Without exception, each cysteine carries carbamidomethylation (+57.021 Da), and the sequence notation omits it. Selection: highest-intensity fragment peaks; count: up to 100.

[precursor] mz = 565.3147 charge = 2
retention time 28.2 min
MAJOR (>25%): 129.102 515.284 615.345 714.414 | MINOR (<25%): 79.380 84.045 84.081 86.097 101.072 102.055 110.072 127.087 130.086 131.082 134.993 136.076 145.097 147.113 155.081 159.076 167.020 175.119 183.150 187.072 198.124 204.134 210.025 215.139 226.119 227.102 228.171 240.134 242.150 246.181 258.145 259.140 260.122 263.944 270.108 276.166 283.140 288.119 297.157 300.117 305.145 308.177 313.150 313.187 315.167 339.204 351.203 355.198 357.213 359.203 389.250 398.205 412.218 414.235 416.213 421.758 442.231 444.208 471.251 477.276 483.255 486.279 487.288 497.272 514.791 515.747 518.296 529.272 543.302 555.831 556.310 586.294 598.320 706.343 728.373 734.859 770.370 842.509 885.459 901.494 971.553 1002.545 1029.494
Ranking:
1. TGEKVPEITR | 0.99
Mods: none | Calculated monoisotopic mass: 1128.6139 Da | Mass error: +0.8 ppm | Share of listed intensity explained: 65% | Backbone bonds with an ion: 9 of 9 | Protein match: Tenascin (TNC, P24821) | Residues: 1834-1843 | Protein's organism: Homo sapiens | Neutral mass: 1128.615 Da
Interpreted peaks: 615.345 (y5), 515.284 (b5), 714.414 (y6), 416.213 (b4), 288.119 (b3), 497.272 (b5-18), 159.076 (b2), 842.509 (y7), 84.081 (immonium K-17), 175.119 (y1), 487.288 (a5), 421.758 (y7^2), 86.097 (immonium L/I), 556.310 (parent-18^2), 389.250 (y3), 102.055 (immonium E), 514.791 (y9^2), 258.145 (b5^2), 270.108 (b3-18), 357.213 (internal EKV), 414.235 (internal GEKV), 215.139 (internal IT), 398.205 (b4-18), 486.279 (y8^2), 971.553 (y8), 131.082 (a2), 187.072 (internal GE), 315.167 (internal GEK), 598.320 (y5-17), 308.177 (y5^2), 276.166 (y2), 477.276 (y8-18^2), 259.140 (y2-17), 228.171 (internal KV), 339.204 (internal EKV-18), 518.296 (y4), 260.122 (a3), 297.157 (internal GEK-18), 227.102 (internal PE), 84.045 (immonium E-18)

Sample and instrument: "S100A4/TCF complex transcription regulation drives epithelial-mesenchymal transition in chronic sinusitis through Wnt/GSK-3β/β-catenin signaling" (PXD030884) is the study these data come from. The sample was prepared from Homo sapiens. Tissue proteins digested in solution with trypsin after DTT reduction and iodoacetamide alkylation, C18 cleanup; EASY-nLC 1000 C18 nanoLC, 90 min gradient, Q Exactive Plus Orbitrap, data-dependent top-10 HCD, label-free MaxQuant quantification. Protein cleavage by trypsin. MS/MS fragmentation: HCD.